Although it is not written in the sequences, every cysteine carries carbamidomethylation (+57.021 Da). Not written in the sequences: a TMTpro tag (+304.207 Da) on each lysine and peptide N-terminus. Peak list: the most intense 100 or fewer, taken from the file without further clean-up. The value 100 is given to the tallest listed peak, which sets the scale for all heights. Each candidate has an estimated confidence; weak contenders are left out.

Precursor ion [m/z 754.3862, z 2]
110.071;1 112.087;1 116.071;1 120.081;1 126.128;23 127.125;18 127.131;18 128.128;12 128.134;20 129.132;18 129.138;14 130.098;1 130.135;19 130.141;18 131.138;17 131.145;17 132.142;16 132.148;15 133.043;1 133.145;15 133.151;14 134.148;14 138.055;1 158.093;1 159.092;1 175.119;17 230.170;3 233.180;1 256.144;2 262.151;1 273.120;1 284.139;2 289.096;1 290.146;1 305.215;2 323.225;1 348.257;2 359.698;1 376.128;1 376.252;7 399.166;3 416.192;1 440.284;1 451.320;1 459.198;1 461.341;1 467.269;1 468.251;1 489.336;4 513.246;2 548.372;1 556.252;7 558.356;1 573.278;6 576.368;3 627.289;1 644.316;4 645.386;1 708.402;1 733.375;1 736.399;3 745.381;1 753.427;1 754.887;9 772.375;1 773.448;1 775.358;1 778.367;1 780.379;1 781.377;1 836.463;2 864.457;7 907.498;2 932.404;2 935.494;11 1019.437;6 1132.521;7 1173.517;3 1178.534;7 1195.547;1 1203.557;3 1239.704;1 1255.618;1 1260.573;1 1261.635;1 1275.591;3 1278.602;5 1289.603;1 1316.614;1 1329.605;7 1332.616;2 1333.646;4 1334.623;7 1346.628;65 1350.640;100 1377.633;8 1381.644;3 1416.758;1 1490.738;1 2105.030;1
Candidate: ALSCQAPWDR - 99%
Molecular formula: C59[13C]7H103N17[15N]2O19S; Theoretical neutral mass: 1506.7574 Da; Precursor mass error: +0.3 ppm; Observed mass: 1506.758 Da; Order not shown by the fragments: P7-W8
Explained peaks: 112.087 -> imm R-NH3 | 126.128 -> reporter | 127.125 -> reporter | 127.131 -> reporter | 128.128 -> reporter | 128.134 -> reporter | 129.132 -> reporter | 129.138 -> reporter | 130.135 -> reporter | 130.141 -> reporter | 131.138 -> reporter | 131.145 -> reporter | 132.142 -> reporter | 132.148 -> reporter | 133.043 -> imm C(cam) | 133.145 -> reporter | 133.151 -> reporter | 134.148 -> reporter | 158.093 -> y1-NH3 | 159.092 -> imm W | 175.119 -> y1 | 273.120 -> y2-NH3 | 290.146 -> y2 | 305.215 -> whole tag | 348.257 -> a1 | 376.128 -> internal SCQ | 376.252 -> b1 | 399.166 -> internal PWD | 459.198 -> y3-NH3 | 461.341 -> a2 | 489.336 -> b2 | 548.372 -> a3 | 556.252 -> y4-NH3 | 558.356 -> b3-H2O | 573.278 -> y4 | 576.368 -> b3 | 627.289 -> y5-NH3 | 644.316 -> y5 | 708.402 -> a4 | 736.399 -> b4 | 745.381 -> precursor-H2O^2 | 772.375 -> y6 | 836.463 -> a5 | 864.457 -> b5 | 907.498 -> a6 | 932.404 -> y7 | 935.494 -> b6 | 1019.437 -> y8 | 1132.521 -> y9 | 1333.646 -> b9

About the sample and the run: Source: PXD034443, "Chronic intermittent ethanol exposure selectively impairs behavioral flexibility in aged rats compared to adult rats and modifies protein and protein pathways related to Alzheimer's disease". Sample species: Rattus norvegicus. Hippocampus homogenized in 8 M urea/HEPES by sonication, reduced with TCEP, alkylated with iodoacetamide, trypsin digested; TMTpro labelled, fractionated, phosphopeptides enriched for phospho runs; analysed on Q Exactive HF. Digestion protease: trypsin. Measurements were performed with Q Exactive HF as the instrument.